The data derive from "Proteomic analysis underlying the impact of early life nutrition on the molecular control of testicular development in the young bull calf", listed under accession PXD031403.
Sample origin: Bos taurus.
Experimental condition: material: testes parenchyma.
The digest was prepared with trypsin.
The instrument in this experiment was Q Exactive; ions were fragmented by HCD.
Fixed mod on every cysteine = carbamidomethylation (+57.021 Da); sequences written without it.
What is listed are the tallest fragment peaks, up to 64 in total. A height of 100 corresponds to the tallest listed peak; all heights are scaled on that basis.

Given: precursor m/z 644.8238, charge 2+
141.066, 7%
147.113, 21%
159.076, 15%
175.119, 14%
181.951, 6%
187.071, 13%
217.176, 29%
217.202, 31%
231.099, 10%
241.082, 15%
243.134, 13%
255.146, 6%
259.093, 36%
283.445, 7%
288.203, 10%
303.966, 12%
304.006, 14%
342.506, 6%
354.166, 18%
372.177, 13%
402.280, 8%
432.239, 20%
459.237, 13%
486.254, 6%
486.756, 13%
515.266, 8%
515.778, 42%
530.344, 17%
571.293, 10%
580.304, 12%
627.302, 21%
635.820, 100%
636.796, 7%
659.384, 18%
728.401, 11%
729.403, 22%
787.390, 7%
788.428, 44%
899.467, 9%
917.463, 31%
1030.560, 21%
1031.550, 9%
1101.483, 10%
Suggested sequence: EELEEEQRVK
P(correct): 99%
Modified residues: none
Chemical formula: C53H89N15O22
Theoretical neutral mass: 1287.6307 Da
Precursor mass error: +1.9 ppm
Explained intensity: 60%
Backbone bonds with an ion: 8 of 9
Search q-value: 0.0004
From protein: Matrix-remodeling-associated protein 7 helical domain-containing protein (MXRA7, A0A3Q1MG99)
Organism: Bos taurus
Measured neutral mass: 1287.633 Da
What each peak is:
141.066, 7% = n/a
147.113, 21% = y1
159.076, 15% = n/a
175.119, 14% = n/a
181.951, 6% = n/a
187.071, 13% = n/a
217.176, 29% = n/a
217.202, 31% = n/a
231.099, 10% = a2
241.082, 15% = b2-H2O
243.134, 13% = int. EL
255.146, 6% = n/a
259.093, 36% = b2
283.445, 7% = n/a
288.203, 10% = n/a
303.966, 12% = n/a
304.006, 14% = n/a
342.506, 6% = n/a
354.166, 18% = b3-H2O
372.177, 13% = b3
402.280, 8% = y3
432.239, 20% = n/a
459.237, 13% = y7^2
486.254, 6% = n/a
486.756, 13% = n/a
515.266, 8% = n/a
515.778, 42% = y8^2
530.344, 17% = y4
571.293, 10% = y9-H2O^2
580.304, 12% = y9^2
627.302, 21% = n/a
635.820, 100% = precursor-H2O^2
636.796, 7% = n/a
659.384, 18% = y5
728.401, 11% = n/a
729.403, 22% = n/a
787.390, 7% = n/a
788.428, 44% = y6
899.467, 9% = y7-H2O
917.463, 31% = y7
1030.560, 21% = y8
1031.550, 9% = n/a
1101.483, 10% = n/a